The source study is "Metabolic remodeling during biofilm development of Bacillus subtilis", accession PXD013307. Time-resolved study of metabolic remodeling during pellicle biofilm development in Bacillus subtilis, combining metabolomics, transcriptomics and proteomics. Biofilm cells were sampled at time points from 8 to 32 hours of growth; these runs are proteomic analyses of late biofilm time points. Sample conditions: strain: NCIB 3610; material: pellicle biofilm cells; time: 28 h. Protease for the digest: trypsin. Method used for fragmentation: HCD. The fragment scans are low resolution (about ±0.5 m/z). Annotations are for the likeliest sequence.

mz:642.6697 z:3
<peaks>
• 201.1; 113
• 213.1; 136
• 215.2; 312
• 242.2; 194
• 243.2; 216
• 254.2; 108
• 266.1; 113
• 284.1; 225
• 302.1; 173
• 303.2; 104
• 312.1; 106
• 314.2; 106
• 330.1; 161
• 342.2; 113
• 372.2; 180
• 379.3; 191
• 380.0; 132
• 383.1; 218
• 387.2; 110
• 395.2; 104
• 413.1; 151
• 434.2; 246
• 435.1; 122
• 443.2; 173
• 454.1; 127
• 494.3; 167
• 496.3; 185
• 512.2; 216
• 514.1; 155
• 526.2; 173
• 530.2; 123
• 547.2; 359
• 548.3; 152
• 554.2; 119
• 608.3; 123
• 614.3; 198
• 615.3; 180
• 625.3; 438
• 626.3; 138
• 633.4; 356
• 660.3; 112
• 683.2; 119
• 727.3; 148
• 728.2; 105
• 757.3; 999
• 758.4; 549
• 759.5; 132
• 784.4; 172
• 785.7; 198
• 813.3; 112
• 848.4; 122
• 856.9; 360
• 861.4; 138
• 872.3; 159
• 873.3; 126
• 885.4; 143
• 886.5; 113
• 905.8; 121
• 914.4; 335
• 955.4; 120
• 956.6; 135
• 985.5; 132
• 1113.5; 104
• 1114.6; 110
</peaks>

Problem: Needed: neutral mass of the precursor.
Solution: In daltons, 1924.987, from (m/z − 1.00728) × 3.

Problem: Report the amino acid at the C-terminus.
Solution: R, arginine.

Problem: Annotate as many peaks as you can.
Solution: b2 = 215.2 | b3-H2O = 284.1 | b3 = 302.1 | y6(2+) = 379.3 | y3 = 434.2 | y4-NH3 = 530.2 | y4 = 547.2 | y4 13C = 548.3 | y5 = 660.3 | y11(2+) = 683.2 | y6 = 757.3 | y6 13C = 758.4 | b7 or y13(2+) = 813.3 | y14(2+) = 856.9 | y7 = 872.3 | y15(2+) = 914.4 | y8 = 985.5 | y9 = 1113.5

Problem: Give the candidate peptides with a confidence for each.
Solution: VDSFLNHQIDPLLMQR (confidence 99%)